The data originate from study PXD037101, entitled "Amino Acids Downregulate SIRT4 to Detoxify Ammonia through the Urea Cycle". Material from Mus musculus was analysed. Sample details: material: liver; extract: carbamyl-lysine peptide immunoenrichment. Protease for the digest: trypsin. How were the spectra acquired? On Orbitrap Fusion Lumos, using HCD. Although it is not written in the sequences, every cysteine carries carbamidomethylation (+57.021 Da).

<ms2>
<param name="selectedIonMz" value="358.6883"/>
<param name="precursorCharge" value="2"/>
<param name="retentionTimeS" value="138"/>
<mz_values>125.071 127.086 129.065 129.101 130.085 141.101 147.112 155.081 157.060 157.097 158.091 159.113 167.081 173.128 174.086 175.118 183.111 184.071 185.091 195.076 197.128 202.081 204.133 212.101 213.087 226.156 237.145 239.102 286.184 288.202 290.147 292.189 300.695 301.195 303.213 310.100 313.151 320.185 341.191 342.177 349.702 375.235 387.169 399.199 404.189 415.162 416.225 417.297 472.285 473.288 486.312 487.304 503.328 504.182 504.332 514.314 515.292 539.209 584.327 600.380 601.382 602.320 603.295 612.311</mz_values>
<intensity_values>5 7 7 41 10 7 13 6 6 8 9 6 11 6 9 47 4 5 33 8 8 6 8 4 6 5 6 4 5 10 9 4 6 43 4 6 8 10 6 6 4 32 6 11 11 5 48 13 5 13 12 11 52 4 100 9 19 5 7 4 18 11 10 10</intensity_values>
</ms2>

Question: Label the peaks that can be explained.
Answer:
mz,ion
416.225,y4
175.118,y1
515.292,y5
399.199,y4-17
602.320,y6
158.091,y1-17
174.086,a2
202.081,b2
342.177,y3-17
341.191,y3-18
184.071,b2-18

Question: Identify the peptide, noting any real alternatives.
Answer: NSVGPSR (90%)

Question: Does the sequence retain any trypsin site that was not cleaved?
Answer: None present.